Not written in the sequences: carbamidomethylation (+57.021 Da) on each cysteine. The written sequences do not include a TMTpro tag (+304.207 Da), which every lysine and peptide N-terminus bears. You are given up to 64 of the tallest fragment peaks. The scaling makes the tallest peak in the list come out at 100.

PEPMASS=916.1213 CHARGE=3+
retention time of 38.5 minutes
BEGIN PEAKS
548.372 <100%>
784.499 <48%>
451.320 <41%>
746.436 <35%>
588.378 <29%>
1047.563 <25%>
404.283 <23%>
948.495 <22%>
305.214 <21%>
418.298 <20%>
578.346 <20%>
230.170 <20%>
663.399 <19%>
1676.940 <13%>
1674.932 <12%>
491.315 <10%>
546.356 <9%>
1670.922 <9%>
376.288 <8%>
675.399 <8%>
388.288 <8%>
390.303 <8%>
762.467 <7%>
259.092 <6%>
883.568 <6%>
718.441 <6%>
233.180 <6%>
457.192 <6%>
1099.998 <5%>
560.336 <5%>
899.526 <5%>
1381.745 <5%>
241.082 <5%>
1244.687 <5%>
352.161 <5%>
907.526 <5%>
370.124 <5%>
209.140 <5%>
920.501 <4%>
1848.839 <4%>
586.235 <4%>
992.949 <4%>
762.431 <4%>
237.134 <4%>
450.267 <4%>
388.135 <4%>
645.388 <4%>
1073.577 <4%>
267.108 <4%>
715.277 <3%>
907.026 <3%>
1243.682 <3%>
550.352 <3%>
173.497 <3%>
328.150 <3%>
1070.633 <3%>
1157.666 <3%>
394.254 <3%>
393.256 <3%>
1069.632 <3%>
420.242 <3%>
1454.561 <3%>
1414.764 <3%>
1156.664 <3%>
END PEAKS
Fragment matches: 548.372 (y2), 451.320 (y1), 746.436 (b5), 404.283 (b1), 305.214 (intact tag), 578.346 (b3), 663.399 (y3), 491.315 (b2), 376.288 (a1), 675.399 (b4), 762.467 (y4), 259.092 (internal EE), 718.441 (a5), 457.192 (internal PTEE), 1099.998 (b17²⁺), 560.336 (b3-H2O), 899.526 (y5), 241.082 (internal EE-H2O), 352.161 (internal HVD), 370.124 (internal EEE-H2O), 209.140 (internal HV-CO), 586.235 (internal PTEEE), 992.949 (b15²⁺), 237.134 (internal HV), 450.267 (y5²⁺), 388.135 (internal EEE), 645.388 (y3-H2O), 1073.577 (b8), 267.108 (internal EH), 715.277 (internal PTEEEE), 550.352 (a3), 328.150 (internal PTE)
ID: VSSPAPTEEEEEEEHVDPK
ID confidence: very strong
Molecular formula: C105[13C]14H186N24[15N]4O45 | Theoretical neutral mass: 2745.3478 Da | Matched intensity: 56% | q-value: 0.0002 | Observed mass: 2745.342 Da
Apparently also in the isolation window: LQESGEVPVHK, 2+, precursor 916.03. Ions: 546.356 (b2), 588.378 (y2), 762.431 (b4), 784.499 (y4), 883.568 (y5), 948.495 (b6), 1047.563 (b7), 1069.632 (y7), 1156.664 (y8), 1243.682 (b9)

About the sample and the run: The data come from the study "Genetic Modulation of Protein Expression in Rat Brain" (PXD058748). Derived from Rattus norvegicus. Recorded for this sample: material: whole brain. Enzymatic digestion was performed using trypsin. Acquisition details: instrument Orbitrap Fusion, fragmentation HCD.